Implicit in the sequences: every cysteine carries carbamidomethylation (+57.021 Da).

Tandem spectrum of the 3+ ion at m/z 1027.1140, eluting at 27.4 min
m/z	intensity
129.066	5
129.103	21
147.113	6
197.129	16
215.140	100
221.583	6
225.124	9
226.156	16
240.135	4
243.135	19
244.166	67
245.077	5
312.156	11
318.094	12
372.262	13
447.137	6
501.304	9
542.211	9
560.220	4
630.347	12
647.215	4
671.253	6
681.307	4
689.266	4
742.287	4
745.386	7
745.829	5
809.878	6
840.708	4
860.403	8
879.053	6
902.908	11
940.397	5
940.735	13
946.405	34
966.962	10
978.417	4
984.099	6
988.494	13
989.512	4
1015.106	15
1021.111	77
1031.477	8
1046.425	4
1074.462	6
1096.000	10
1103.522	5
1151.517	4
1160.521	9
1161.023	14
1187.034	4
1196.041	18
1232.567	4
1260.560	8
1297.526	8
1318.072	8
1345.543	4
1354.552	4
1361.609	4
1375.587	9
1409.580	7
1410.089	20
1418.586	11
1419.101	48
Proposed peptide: EISDDEAEEEKGEKEEEDKDDEEKPK
ID confidence: very strong
Mods: none
Calculated mass: 3078.3161 Da
Error: +1.3 ppm
Backbone bonds with an ion: 23 of 25
Neutral mass: 3078.320 Da
Order not shown by the fragments: G12-E13
Annotated peaks:
215.140  a2
1021.111  p-H2O(3+)
244.166  y2
1419.101  y24(2+)
946.405  y24(3+)
129.103  y1-H2O
1410.089  b24-H2O(2+) isotope
243.135  b2
1196.041  y20(2+)
226.156  y2-H2O
1161.023  y19(2+) isotope
372.262  y3
988.494  y8
318.094  int SDD
630.347  y5
1418.586  b24(2+)
902.908  y15(2+)
312.156  b3-H2O
966.962  y16(2+)
1096.000  y18(2+)
225.124  b2-H2O
501.304  y4
1160.521  y19(2+)
1375.587  y23(2+)
542.211  b5-H2O
1260.560  y21(2+)
1318.072  y22(2+)
1031.477  y17(2+)
860.403  y7
1409.580  b24-H2O(2+)
984.099  y25(3+)
147.113  y1
447.137  int SDDE
671.253  b6-H2O
809.878  y13(2+)
1103.522  y9
245.077  int DE
745.829  y12(2+)
1354.552  b23(2+)
689.266  b6
560.220  b5
742.287  b7-H2O
1361.609  y11
1151.517  y19-H2O(2+)
1187.034  y20-H2O(2+)
1046.425  b18(2+)
1345.543  b23-H2O(2+)
1232.567  y10
681.307  y11(2+)

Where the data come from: The sample under study is from Homo sapiens. Sample details: material: bladder tissue; method: LC-MS/MS, Q Exactive HF. The peptides come from proteins digested with trypsin. The spectra were recorded with HCD fragmentation.